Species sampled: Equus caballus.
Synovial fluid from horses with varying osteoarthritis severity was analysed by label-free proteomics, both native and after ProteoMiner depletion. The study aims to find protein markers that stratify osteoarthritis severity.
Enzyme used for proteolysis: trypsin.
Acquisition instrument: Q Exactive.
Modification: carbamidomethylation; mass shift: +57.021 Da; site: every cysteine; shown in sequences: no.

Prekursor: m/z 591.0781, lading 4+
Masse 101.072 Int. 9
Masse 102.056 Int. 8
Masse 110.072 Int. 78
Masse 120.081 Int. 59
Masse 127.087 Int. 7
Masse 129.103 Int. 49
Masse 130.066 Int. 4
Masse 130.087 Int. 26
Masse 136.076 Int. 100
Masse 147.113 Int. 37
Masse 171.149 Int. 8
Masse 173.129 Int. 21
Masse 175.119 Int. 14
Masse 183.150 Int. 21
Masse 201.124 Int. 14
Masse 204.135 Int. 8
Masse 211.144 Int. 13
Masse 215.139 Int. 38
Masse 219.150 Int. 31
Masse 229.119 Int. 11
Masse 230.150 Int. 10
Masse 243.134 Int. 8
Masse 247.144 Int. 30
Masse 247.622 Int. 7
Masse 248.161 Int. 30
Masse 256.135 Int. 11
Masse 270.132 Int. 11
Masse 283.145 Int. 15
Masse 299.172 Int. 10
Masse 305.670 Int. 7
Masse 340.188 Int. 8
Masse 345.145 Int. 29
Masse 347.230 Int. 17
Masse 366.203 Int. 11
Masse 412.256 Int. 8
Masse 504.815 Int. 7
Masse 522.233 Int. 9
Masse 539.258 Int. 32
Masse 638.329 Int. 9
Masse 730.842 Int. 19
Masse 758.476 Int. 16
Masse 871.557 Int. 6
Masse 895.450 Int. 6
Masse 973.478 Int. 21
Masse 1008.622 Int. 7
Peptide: KDGTHVVETVDATHIGQLIVTK (good, 90%)
Mods: none | Molecular formula: C103H173N29O34 | Intensity explained: 42% | Cleavages seen: 8 of 21 | Protein: Coagulation factor XIII A chain (F13A1, F6UZI2) | Position in protein: 447-468 | Species: Equus caballus | Observed mass: 2360.283 Da
Peak labels: {"imm(Q)": 101.072, "imm(E)": 102.056, "imm(H)": 110.072, "y1-H2O": 129.103, "y1-NH3": 130.087, "y1": 147.113, "y2-H2O": 230.150, "y2": 248.161, "b5 2+": 270.132, "int IGQ": 299.172, "y3": 347.230, "int IGQL": 412.256, "y9 2+": 504.815, "b5-NH3": 522.233, "b5": 539.258, "b6": 638.329, "y7": 758.476, "y8": 871.557, "y9": 1008.622}